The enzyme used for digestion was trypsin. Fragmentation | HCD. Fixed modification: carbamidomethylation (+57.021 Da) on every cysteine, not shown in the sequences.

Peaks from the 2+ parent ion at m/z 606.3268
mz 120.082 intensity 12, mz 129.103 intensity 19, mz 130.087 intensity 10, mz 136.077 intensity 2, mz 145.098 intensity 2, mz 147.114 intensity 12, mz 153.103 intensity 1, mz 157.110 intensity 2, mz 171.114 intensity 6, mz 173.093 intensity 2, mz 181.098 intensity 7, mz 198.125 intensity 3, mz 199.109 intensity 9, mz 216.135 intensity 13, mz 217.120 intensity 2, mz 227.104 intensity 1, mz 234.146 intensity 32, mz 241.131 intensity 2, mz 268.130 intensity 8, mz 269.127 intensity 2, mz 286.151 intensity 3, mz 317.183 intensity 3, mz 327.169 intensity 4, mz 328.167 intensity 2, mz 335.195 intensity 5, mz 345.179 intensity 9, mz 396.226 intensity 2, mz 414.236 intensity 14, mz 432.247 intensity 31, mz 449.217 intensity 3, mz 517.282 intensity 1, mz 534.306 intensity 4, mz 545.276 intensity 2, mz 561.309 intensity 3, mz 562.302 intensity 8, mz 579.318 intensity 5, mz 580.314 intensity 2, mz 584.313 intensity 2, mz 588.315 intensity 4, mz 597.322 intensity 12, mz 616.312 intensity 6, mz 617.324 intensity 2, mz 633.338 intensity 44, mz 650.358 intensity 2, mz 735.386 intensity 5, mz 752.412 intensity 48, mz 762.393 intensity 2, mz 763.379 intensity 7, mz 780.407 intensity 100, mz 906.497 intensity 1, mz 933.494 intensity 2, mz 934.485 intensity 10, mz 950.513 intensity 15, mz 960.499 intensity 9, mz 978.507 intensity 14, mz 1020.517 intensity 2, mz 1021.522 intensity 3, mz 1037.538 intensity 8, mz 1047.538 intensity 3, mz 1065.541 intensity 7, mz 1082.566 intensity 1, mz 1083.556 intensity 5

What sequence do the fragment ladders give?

The precursor sits at m/z 606.3268 with charge 2+, so the neutral mass is 1210.639 Da.

For the y series, read from the C-terminus and start from water plus a proton (19.018):
y1 147.114: +128.096 = K
y2 234.146: +87.032 = S
y3 335.195: +101.049 = T
y4 432.247: +97.052 = P
y5 579.318: +147.071 = F
y6 650.358: +71.040 = A
From the last y ion to the whole peptide (MH+): 561.29 = residues left unassigned

Reading the b ions from the N-terminus, with a proton (1.007) as the start:
b2 286.151: +285.144 = perhaps E + R, or V + W (order unknown)
b3 449.217: +163.066 = Y
b4 562.302: +113.085 = L/I
b5 633.338: +71.036 = A
b6 780.407: +147.069 = F
b8 978.507: +198.100 = perhaps P + T (order unknown)
b9 1065.541: +87.034 = S
The last b ion falls 128.09 short of MH+ minus water, which corresponds to K

From these steps alone: [285.144 Da]YLAFPTSK. Any L could be I.

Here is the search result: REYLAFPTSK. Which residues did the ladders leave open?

- RE: calculated 285.144, observed 285.144
Calculated mass 1210.635 Da; observed 1210.639 Da.

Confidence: very high, 99%
Fragment assignments: 147.114 y1; 234.146 y2; 335.195 y3; 432.247 y4; 579.318 y5; 650.358 y6; 286.151 b2; 449.217 b3; 562.302 b4; 633.338 b5; 780.407 b6; 978.507 b8; 1065.541 b9; 129.103 y1-18; 130.087 y1-17; 216.135 y2-18; 217.120 y2-17; 317.183 y3-18; 414.236 y4-18; 561.309 y5-18; 1037.538 y9-18; 269.127 b2-17; 545.276 b4-17; 616.312 b5-17; 762.393 b6-18; 763.379 b6-17; 960.499 b8-18; 1047.538 b9-18; 534.306 a4; 752.412 a6; 950.513 a8; 597.322 prec-18^2; 171.114 int(PT-28); 181.098 int(PT-18); 199.109 int(PT); 120.082 F immonium; 136.077 Y immonium